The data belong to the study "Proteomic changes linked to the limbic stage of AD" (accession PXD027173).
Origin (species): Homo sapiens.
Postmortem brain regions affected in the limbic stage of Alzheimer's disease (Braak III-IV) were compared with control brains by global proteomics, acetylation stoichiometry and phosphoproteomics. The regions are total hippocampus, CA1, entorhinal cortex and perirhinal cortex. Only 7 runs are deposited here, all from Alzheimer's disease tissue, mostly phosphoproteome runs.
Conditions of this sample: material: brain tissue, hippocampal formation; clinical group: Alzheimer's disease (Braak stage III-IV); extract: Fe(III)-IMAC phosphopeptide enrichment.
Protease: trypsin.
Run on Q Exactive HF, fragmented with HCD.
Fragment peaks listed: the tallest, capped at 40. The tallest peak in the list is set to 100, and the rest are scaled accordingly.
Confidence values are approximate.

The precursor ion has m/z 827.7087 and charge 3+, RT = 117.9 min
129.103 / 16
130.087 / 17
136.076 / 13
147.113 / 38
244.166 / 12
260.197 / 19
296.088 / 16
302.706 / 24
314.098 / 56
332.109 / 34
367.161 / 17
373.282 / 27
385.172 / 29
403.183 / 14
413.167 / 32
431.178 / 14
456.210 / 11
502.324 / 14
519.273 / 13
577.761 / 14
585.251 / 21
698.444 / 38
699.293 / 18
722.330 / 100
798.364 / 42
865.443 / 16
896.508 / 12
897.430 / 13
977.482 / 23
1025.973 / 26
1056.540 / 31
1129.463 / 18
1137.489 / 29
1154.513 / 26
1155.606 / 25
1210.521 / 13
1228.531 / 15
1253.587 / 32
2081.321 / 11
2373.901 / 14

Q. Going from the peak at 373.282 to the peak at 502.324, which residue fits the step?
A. Observed difference: 129.042. Matching residue: glutamate (E). Residue mass: 129.043.

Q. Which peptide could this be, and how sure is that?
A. EDSVPTGAEENVVC(+57.02)ES(+79.97)PVEIIK, high

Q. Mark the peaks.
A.
147.113 → y1
260.197 → y2
373.282 → y3
502.324 → y4
698.444 → y6
865.443 → y7
1154.513 → y9
577.761 → y9++
1253.587 → y10
1025.973 → y18++
332.109 → b3
431.178 → b4
1129.463 → b11
1228.531 → b12
129.103 → y1-H2O
130.087 → y1-NH3
896.508 → y8-H3PO4
1056.540 → y9-H3PO4
1137.489 → y9-NH3
1155.606 → y10-H3PO4
314.098 → b3-H2O
413.167 → b4-H2O
1210.521 → b12-H2O
403.183 → a4
456.210 → int. PTGAE
585.251 → int. PTGAEE

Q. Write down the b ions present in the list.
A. b3, b4, b11 and b12.